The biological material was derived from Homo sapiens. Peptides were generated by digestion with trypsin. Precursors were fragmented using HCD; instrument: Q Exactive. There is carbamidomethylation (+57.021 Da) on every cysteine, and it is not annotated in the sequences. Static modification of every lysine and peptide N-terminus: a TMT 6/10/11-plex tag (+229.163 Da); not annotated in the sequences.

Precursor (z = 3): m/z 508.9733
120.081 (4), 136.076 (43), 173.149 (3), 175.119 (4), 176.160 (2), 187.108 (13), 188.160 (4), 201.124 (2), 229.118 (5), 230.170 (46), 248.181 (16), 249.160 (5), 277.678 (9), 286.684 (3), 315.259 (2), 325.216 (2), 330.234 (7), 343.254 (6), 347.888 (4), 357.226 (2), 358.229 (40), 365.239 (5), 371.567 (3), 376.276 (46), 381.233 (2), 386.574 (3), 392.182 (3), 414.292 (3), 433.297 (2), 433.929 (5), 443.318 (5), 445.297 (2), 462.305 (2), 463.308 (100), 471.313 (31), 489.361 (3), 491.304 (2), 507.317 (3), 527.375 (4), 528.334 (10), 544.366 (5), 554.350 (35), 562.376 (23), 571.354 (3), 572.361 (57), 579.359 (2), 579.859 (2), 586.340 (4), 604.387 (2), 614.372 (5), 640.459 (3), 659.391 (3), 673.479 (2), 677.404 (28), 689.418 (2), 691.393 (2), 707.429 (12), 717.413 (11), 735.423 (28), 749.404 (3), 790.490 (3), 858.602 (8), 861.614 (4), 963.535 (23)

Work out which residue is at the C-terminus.
Residue: lysine (K).

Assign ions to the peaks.
376.28,y1 +K
463.31,y2 +S
562.38,y3 +V
677.40,y4 +D
790.49,y5 +L
358.23,b1 +Q
471.31,b2 +L
572.36,b3 +T
735.42,b4 +Y
963.54,b6 +LD
445.30,y2-H2O
659.39,y4-H2O
554.35,b3-H2O
717.41,b4-H2O
330.23,a1
443.32,a2
544.37,a3
707.43,a4
187.11,int(VS)
201.12,int(LD-CO)
229.12,int(LD)
392.18,int(YLD)
136.08,imm Y
230.17,tag ion

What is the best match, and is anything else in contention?
- QLTYLDVSK: 0.99

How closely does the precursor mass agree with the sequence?
Calculation gives m/z 508.9728, hence an error of +1.0 ppm.

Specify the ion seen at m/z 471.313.
The ion b2 accounts for m/z 471.313: the first 2 residues (QL), charge 1+.